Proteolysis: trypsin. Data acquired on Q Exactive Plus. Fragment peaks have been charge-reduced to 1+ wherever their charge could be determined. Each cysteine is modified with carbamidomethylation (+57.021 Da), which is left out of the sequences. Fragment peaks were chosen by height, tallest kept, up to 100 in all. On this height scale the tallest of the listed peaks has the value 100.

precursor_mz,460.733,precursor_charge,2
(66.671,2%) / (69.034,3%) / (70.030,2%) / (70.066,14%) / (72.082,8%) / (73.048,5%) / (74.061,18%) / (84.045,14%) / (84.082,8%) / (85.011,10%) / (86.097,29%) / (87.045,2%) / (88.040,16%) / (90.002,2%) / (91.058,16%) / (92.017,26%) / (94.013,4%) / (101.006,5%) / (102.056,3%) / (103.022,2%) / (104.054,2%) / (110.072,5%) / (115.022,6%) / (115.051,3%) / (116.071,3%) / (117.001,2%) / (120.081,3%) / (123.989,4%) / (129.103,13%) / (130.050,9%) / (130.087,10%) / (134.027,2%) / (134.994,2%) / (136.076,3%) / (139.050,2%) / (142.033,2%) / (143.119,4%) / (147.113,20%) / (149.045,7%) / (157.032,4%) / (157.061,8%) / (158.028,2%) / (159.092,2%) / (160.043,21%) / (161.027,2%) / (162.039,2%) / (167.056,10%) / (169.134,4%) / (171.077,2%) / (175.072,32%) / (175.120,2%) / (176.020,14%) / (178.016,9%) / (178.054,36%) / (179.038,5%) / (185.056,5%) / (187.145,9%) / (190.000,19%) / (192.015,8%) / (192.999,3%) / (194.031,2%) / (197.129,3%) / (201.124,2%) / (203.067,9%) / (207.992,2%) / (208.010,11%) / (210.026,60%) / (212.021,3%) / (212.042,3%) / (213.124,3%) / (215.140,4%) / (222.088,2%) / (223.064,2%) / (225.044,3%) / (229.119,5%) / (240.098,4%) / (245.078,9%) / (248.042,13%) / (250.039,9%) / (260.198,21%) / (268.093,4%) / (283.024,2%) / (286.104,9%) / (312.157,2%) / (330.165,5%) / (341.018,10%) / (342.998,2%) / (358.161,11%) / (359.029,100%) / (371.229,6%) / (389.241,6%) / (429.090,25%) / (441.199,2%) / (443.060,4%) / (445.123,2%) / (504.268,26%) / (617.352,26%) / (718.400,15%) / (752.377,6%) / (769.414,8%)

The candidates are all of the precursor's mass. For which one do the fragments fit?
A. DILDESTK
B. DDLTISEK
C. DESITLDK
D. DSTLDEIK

Answer: D (DSTLDEIK). Count the b and y ions that match: 2 for A, 1 for B, 2 for C and 7 for D.

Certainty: 0.99
Marked peaks: 147.113 (y1); 260.198 (y2); 389.241 (y3); 504.268 (y4); 617.352 (y5); 718.400 (y6); 203.067 (b2); 129.103 (y1-H2O); 130.087 (y1-NH3); 371.229 (y3-H2O); 185.056 (b2-H2O); 286.104 (b3-H2O); 88.040 (a1); 175.072 (a2); 312.157 (TLD-H2O internal); 330.165 (TLD internal); 358.161 (LDE internal); 74.061 (T immonium); 84.045 (E-H2O immonium); 84.082 (K-NH3 immonium); 86.097 (L/I immonium); 102.056 (E immonium)